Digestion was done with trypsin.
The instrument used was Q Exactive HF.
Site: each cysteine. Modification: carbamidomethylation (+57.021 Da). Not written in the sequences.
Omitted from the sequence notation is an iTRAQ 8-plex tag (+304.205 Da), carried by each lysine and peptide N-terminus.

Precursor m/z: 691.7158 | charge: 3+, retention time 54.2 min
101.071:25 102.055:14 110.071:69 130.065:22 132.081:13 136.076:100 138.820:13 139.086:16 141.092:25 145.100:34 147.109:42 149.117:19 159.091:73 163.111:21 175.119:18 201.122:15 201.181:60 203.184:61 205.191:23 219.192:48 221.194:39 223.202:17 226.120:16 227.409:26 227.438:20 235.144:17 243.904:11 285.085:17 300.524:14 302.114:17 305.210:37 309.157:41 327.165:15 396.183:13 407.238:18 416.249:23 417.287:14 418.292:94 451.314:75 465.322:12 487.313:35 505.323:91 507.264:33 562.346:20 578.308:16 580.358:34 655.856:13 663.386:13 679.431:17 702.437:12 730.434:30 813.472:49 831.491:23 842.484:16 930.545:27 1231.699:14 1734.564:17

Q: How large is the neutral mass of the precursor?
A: Neutral mass = 3 × (m/z − 1.00728) = 2072.126 Da.

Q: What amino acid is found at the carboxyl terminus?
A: K (lysine).

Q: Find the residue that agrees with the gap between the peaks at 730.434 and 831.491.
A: Gap of 101.057 observed, consistent with residue mass 101.048 for threonine (T).

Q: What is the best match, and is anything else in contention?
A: ISPQTVWDYVEK, very strong, 99%

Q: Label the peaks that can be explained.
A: 101.071: immonium Q | 102.055: immonium E | 136.076: immonium Y | 159.091: immonium W | 201.122: int. TV | 305.210: whole tag | 327.165: int. PQT | 418.292: b1 | 451.314: y1 | 487.313: b2-H2O | 505.323: b2 | 562.346: y2-H2O | 580.358: y2 | 679.431: y3 | 702.437: a4 | 730.434: b4 | 813.472: b5-H2O | 831.491: b5 | 842.484: y4 | 930.545: b6

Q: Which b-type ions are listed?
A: b1, b2, b4, b5 and b6.

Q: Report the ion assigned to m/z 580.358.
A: At m/z 580.358 the ion is y2, which denotes the last 2 residues (EK), charge 1+.

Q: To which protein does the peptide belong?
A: PHD finger protein 3 (PHF3, A0A452EM49), residues 1241 to 1252.